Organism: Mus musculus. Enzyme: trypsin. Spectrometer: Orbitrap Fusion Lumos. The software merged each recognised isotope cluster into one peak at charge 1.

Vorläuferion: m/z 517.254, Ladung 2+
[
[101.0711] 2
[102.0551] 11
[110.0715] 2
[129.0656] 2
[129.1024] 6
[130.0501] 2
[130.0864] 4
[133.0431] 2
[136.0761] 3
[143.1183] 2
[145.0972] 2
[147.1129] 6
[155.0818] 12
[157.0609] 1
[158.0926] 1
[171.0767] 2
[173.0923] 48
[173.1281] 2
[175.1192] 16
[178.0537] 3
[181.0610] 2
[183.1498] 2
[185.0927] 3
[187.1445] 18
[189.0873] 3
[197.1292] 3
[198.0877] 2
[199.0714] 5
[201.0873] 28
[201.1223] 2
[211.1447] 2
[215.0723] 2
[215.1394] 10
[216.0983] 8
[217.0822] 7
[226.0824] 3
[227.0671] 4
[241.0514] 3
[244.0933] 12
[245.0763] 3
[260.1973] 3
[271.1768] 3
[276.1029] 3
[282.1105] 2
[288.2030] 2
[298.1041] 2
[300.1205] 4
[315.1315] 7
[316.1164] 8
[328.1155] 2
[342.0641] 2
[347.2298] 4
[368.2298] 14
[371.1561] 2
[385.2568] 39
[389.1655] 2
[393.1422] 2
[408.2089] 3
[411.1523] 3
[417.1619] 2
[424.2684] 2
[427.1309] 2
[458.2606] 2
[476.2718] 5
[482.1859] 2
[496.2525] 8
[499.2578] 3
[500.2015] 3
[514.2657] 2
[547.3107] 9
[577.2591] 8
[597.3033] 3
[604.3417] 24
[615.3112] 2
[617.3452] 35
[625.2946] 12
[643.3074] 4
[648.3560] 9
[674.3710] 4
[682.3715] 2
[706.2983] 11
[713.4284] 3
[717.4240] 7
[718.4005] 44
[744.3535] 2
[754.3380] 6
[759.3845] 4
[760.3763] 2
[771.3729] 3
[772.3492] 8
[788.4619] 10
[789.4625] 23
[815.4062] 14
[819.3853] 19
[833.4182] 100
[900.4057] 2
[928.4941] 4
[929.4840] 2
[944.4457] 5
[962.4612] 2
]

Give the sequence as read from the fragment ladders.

The neutral mass is 1032.493 Da for the 2+ precursor at m/z 517.254.

y-ion ladder, read starting at the C-terminus, from H2O plus a proton (19.018):
y1 175.1192: +156.1014 = R
y2 288.2030: +113.0838 = L/I
y3 385.2568: +97.0538 = P
y5 617.3452: +232.0884 = a gap consistent with M + T
y7 833.4182: +216.0730 = a gap consistent with D + T, or E + S
y8 962.4612: +129.0430 = E
Difference between MH+ and the last y ion: 71.04 = A

Reading the b ions from the N-terminus, with a proton (1.007) as the start:
b2 201.0873: +200.0800 = a gap consistent with A + E
b3 316.1164: +115.0291 = D
b4 417.1619: +101.0455 = T

Sequence with mass gaps: AEDT[gap 232.0884]PLR. L is written for L/I.

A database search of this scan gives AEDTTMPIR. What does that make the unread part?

- TM: calculated 232.088, observed 232.0884
Calculated mass 1032.491 Da; observed 1032.493 Da.

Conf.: 0.99
Peak annotations: {"Imm-E": 102.0551, "y1-NH3+": 158.0926, "a2+": 173.0923, "y1+": 175.1192, "internal PI-CO": 183.1498, "internal DT-CO": 189.0873, "internal DT-H2O": 199.0714, "b2+": 201.0873, "internal PI": 211.1447, "internal DT": 217.0822, "internal ED-H2O": 227.0671, "internal ED": 245.0763, "y2-NH3+": 271.1768, "y2+": 288.2030, "b3-H2O+": 298.1041, "b3+": 316.1164, "y3-NH3+": 368.2298, "y3+": 385.2568, "a4+": 389.1655, "y7-H2O++": 408.2089, "b4+": 417.1619, "b5-H2O+": 500.2015, "y5+": 617.3452, "y7-H2O+": 815.4062, "y7+": 833.4182, "y8-H2O+": 944.4457, "y8+": 962.4612}